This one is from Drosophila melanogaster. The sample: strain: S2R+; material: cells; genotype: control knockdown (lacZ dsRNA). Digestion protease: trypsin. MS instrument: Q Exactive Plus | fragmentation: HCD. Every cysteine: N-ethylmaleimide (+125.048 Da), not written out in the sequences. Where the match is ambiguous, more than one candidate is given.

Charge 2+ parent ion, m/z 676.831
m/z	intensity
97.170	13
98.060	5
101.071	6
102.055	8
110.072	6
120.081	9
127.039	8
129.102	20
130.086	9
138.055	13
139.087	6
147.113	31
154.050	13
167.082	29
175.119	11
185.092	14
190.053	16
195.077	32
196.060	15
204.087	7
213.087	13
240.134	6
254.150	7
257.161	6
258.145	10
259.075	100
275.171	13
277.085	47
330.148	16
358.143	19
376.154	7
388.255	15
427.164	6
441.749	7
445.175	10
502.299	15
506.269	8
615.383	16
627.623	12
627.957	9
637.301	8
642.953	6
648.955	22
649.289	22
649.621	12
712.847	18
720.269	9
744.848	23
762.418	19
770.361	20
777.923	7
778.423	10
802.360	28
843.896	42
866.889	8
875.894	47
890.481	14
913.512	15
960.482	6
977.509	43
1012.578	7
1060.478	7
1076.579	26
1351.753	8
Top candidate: EM[Oxidation]VSQM[Oxidation]LNLQK - 0.99
Modified residues: oxidation on M2 and oxidation on M6 | Formula: C55H97N15O20S2 | Theoretical neutral mass: 1351.6476 Da | Bonds covered: 9 of 10 | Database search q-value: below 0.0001 | Observed mass: 1351.647 Da | Order not shown by the fragments: E1-M2
Interpreted peaks: 147.113 -> y1+, 275.171 -> y2+, 388.255 -> y3+, 502.299 -> y4+, 615.383 -> y5+, 762.418 -> y6+, 890.481 -> y7+, 977.509 -> y8+, 1076.579 -> y9+, 277.085 -> b2+, 376.154 -> b3+, 129.102 -> y1-H2O+, 130.086 -> y1-NH3+, 257.161 -> y2-H2O+, 258.145 -> y2-NH3+, 913.512 -> y8-CH4SO+, 960.482 -> y8-NH3+, 1012.578 -> y9-CH4SO+, 213.087 -> b2-CH4SO+, 259.075 -> b2-H2O+, 358.143 -> b3-H2O+, 445.175 -> b4-H2O+, 720.269 -> b6-H2O+, 1060.478 -> b9-H2O+, 102.055 -> a1+, 101.071 -> imm. Q